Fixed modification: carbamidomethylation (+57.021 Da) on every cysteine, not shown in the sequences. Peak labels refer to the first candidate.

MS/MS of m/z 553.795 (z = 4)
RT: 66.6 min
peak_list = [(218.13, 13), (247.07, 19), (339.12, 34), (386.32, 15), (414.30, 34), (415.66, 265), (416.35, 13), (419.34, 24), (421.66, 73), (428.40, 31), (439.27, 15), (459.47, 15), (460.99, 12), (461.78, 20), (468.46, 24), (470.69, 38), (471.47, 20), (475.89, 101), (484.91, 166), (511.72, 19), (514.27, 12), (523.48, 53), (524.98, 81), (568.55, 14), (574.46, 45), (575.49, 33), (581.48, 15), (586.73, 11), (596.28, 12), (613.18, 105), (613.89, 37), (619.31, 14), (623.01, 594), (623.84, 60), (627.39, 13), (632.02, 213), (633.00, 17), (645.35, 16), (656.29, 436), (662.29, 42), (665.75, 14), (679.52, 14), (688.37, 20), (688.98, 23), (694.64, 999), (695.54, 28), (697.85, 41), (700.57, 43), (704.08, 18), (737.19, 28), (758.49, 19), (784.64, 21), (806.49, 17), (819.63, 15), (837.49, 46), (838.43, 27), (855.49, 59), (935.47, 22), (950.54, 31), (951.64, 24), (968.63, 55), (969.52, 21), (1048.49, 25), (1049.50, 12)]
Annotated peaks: 694.64 y18+++ | 623.01 y11++ | 656.29 y17+++ | 415.66 y11+++ | 484.91 b8++ | 613.18 y16+++ | 475.89 b8-H2O++ | 524.98 y9++ | 855.49 b7 | 968.63 b8 | 837.49 b7-H2O | 428.40 b7++ | 950.54 b8-H2O | 1048.49 y9 | 951.64 b8-H2O iso1 | 468.46 y8++ | 935.47 y8 | 969.52 b8 iso1 | 784.64 y14++ | 1049.50 y9 iso1
Leading candidate: MDELRPLIPVLEEYKAD(-h2o)AK
Certainty: favoured
Neutral mass: 2211.151 Da

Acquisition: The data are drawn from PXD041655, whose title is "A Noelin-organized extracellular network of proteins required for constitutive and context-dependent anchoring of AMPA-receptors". The study covers Mus musculus and Rattus norvegicus. The sample was digested using trypsin. The peptide ions were fragmented by CID. Low-resolution MS/MS; allow 0.5 m/z on fragment masses.